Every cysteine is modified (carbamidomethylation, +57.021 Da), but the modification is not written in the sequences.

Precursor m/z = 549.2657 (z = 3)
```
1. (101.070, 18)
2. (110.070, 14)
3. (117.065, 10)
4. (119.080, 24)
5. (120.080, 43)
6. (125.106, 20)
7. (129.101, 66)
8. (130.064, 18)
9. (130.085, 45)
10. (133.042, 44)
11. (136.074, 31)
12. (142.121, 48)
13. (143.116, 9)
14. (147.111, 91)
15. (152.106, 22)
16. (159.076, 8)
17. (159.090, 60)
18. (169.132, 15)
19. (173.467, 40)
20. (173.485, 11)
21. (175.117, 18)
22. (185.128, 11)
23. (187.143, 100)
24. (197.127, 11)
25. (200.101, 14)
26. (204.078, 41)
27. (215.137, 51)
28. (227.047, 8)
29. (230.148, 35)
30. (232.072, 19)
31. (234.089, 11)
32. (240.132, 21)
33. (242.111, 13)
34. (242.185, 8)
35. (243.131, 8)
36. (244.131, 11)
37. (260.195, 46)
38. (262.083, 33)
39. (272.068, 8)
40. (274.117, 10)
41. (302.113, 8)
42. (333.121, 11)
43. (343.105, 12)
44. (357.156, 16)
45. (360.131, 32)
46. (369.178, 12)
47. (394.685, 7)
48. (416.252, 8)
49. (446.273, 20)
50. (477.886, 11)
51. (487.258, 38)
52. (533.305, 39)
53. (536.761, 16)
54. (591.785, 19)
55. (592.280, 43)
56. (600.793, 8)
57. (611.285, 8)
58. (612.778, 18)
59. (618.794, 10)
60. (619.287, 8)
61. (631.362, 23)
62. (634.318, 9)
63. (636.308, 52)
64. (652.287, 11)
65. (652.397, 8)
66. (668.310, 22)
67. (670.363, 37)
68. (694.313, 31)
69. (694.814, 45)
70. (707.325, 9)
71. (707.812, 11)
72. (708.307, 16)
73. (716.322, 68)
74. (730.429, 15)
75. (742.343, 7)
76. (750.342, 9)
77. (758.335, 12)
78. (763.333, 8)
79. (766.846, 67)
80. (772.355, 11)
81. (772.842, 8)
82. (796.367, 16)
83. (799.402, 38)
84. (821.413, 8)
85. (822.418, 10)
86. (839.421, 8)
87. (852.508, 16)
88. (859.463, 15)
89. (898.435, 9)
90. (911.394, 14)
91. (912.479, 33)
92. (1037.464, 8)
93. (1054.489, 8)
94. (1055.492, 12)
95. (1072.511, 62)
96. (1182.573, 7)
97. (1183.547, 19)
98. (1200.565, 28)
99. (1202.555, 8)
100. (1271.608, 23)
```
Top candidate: LTCAQCLEHSWLK (firm, 99%)
Modifications: only the fixed ones
Elemental formula: C71H112N20O21S2
Calculated monoisotopic mass: 1644.7752 Da
Error: +0.0 ppm
Share of listed intensity explained: 61%
Bonds covered: 12 of 12
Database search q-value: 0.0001
Measured neutral mass: 1644.775 Da
Assigned peaks: y1 (147.111); y2 (260.195); y3 (446.273); y4 (533.305); y5 (670.363); y6 (799.402); y7 (912.479); y8 (1072.511); y8++ (536.761); y9 (1200.565); y9++ (600.793); y10 (1271.608); y10++ (636.308); y11++ (716.322); y11+++ (477.886); y12++ (766.846); b2 (215.137); b12++ (750.342); y1-H2O (129.101); y1-NH3 (130.085); y2-H2O (242.185); y8-NH3 (1055.492); y9-H2O (1182.573); y9-NH3 (1183.547); y9-H2O++ (591.785); y9-NH3++ (592.280); y11-NH3++ (707.812); y12-NH3++ (758.335); b2-H2O (197.127); b3-H2O (357.156); a2 (187.143); AQ internal (200.101); CA-CO internal (204.078); CA internal (232.072); TC-CO internal (234.089); LE internal (243.131); TC internal (262.083); CL internal (274.117); TCA internal (333.121); CAQ internal (360.131); imm(Q) (101.070); imm(H) (110.070); imm(C(cam)) (133.042); imm(W) (159.090); y11-NH3++ iso1 (708.307)

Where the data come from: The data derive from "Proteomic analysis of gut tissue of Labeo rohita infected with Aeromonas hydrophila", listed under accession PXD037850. The sample material stems from Labeo rohita. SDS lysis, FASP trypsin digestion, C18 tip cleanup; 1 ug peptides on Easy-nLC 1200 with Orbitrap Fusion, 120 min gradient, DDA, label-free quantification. Sample conditions: material: intestine tissue; treatment: vehicle (PBS injection); time: 48 hours post infection. Enzyme: trypsin. Fragment spectra were generated by HCD and measured on Orbitrap Fusion.